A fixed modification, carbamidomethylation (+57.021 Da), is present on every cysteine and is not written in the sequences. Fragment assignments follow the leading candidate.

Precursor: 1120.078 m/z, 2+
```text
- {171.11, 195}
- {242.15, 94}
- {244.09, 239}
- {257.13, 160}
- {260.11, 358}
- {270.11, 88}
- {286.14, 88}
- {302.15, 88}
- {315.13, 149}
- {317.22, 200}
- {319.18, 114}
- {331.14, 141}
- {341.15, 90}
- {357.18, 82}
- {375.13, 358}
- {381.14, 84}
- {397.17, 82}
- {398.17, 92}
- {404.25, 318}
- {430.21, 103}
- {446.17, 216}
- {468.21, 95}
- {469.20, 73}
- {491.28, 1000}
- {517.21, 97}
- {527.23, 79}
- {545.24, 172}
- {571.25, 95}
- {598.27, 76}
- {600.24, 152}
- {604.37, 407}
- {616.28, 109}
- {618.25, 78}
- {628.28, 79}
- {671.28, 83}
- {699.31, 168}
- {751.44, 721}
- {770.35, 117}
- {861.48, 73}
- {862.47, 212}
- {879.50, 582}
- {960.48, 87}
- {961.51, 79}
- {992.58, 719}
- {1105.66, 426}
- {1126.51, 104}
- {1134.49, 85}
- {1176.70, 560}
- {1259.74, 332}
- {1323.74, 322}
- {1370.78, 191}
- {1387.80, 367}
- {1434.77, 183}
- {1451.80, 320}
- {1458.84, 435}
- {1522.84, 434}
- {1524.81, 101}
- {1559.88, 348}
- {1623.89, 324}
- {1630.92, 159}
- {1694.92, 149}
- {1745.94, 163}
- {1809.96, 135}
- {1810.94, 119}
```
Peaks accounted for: 317.22 (y3), 404.25 (y4), 491.28 (y5), 604.37 (y6), 751.44 (y7), 879.50 (y8), 992.58 (y9), 1105.66 (y10), 1176.70 (y11), 1323.74 (y12), 1451.80 (y13), 1522.84 (y14), 1623.89 (y15), 1694.92 (y16), 171.11 (b2), 302.15 (b3), 430.21 (b4), 545.24 (b5), 616.28 (b6), 1134.49 (b11), 861.48 (y8-H2O), 862.47 (y8-NH3), 1259.74 (y12-CH4SO), 1387.80 (y13-CH4SO), 1434.77 (y13-NH3), 1458.84 (y14-CH4SO), 1559.88 (y15-CH4SO), 1630.92 (y16-CH4SO), 1745.94 (y17-CH4SO), 527.23 (b5-H2O), 598.27 (b6-H2O), 699.31 (b7-H2O), 770.35 (b8-H2O), 242.15 (LQ internal), 244.09 (QD internal), 260.11 (MQ internal), 315.13 (QDA internal), 331.14 (AMQ internal), 375.13 (MQD internal), 446.17 (AMQD internal)
ID: VAMQDATAQM(ox)ALLQFISSGLK (confidence 99%)
Calculated mass: 2238.1388 Da; Intensity explained: 82%; Cleavages seen: 17 of 20; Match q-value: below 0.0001; Source protein: Aconitate hydratase, mitochondrial (mAcon1, Q9VIE8); Protein positions: 103-123; Taxon: Drosophila melanogaster

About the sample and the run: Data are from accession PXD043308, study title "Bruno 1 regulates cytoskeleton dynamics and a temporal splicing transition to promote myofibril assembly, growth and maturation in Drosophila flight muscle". The sample material stems from Drosophila melanogaster. For digestion, trypsin was used. Acquisition: HCD on Q Exactive HF.